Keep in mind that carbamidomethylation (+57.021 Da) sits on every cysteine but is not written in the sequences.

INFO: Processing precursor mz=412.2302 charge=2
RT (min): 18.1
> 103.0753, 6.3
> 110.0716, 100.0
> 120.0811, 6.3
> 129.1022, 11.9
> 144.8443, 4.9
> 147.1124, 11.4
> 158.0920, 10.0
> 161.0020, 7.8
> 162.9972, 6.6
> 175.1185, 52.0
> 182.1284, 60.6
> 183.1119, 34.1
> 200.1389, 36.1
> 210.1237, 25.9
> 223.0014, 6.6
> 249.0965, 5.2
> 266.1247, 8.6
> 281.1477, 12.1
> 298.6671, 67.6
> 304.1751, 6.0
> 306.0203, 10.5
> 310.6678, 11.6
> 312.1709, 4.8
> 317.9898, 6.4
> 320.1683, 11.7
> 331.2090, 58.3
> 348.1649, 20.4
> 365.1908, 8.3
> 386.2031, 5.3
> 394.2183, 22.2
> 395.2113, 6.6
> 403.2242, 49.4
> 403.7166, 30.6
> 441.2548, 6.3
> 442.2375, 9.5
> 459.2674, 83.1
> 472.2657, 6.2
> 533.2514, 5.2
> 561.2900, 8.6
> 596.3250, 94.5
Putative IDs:
1) QVHQGVR (90%)
Matched intensity: 71%
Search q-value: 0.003
Source protein: Carboxypeptidase D (CPD, O75976)
Protein's organism: Homo sapiens
Measured neutral mass: 822.446 Da
Stretches of unproven order: Q1-V2, G5-V6
Matched peaks:
- 110.0716: imm(H)
- 158.0920: y1-17
- 175.1185: y1
- 200.1389: a2
- 210.1237: b2-18
- 266.1247: HQ internal
- 298.6671: y5^2
- 331.2090: y3
- 348.1649: b3-17
- 365.1908: b3
- 403.2242: prec-18^2
- 403.7166: prec-17^2
- 441.2548: y4-18
- 442.2375: y4-17
- 459.2674: y4
- 533.2514: b5-17
- 596.3250: y5

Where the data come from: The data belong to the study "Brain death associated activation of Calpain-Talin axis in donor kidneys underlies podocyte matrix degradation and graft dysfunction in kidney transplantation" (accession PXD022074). The sample material stems from Homo sapiens. Recorded for this sample: run type: fraction series; material: kidney cortex biopsy, pooled; fraction: gel slice 05. Digestion protease: trypsin. For these measurements the instrument was Q Exactive HF.